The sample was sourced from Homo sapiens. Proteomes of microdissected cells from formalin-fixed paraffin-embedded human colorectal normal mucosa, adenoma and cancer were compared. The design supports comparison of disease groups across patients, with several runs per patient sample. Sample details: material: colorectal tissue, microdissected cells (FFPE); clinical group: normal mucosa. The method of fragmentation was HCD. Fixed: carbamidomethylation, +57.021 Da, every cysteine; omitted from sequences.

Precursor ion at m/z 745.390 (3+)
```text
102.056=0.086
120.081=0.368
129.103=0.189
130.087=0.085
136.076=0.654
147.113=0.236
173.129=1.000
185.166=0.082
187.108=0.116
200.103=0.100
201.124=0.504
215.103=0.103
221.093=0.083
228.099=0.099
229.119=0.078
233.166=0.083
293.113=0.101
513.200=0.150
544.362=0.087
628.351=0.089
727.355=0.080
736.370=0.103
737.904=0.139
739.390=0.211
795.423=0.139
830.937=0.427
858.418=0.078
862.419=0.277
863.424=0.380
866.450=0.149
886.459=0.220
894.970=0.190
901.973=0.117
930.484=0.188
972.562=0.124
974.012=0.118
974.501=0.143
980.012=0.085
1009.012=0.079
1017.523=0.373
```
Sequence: SLSSAQADFNQLAELDRQIK (0.99)
PTMs: none | Formula: C95H156N28O34 | Share of listed intensity explained: 62% | Source protein: Spectrin alpha chain, non-erythrocytic 1 (SPTAN1, Q13813) | Protein positions: 2139-2158 | Organism: Homo sapiens | Measured neutral mass: 2233.148 Da | Order taken from the database: S1-L2, F9-L12, A13-D16, R17-I19
Annotated peaks:
102.056	E immonium
120.081	F immonium
129.103	y1-H2O
130.087	y1-NH3
147.113	y1
173.129	a2
200.103	int(AQ)
201.124	b2
229.119	int(LD)
544.362	y4
737.904	y12++
739.390	precursor-H2O+++
795.423	y13++
830.937	y14++
886.459	y15-NH3++
894.970	y15++
930.484	y16++
972.562	y8
974.012	y17++
1009.012	y18-NH3++
1017.523	y18++